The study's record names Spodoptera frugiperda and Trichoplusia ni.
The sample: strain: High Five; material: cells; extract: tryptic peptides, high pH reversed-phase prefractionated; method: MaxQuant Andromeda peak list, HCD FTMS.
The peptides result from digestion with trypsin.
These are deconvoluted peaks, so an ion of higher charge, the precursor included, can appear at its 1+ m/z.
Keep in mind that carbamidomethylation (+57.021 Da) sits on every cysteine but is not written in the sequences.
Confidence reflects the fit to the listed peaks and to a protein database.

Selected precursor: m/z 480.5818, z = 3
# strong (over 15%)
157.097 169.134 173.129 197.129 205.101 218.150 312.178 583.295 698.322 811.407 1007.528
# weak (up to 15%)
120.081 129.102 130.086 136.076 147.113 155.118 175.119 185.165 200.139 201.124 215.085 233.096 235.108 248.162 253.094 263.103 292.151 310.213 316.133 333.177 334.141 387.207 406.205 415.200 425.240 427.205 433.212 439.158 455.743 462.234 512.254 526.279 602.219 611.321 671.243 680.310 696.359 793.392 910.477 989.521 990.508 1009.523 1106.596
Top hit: TMTVPVIDGVDHR - 0.99
Modified residues: none | Chemical formula: C61H102N18O20S | Monoisotopic mass: 1438.7238 Da | Cleavages seen: 11 of 12 | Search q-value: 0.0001 | Protein: Polypeptide N-acetylgalactosaminyltransferase (LOC113497274, A0A7E5VWR5) | Location: 255-267 | Species: Trichoplusia ni | Order not shown by the fragments: T1-M2
Peaks accounted for:
y9	1007.528
y7	811.407
y2	312.178
y6	698.322
internal GV	157.097
a2	205.101
y5	583.295
internal VP	197.129
internal VP-CO	169.134
internal TV-CO	173.129
y8	910.477
b3-H2O	316.133
b2	233.096
b3	334.141
internal PVID	425.240
internal GV-CO	129.102
b4-H2O	415.200
y1	175.119
y3	427.205
internal TV	201.124
internal PVI	310.213
y9-H2O	989.521
b6-H2O	611.321
y7-H2O	793.392
y7^2	406.205
b5-H2O	512.254
y10	1106.596
y5^2	292.151
b2-H2O	215.085
b4	433.212
internal DH	253.094
y8^2	455.743
y4	526.279
y6-H2O	680.310
y9-NH3	990.508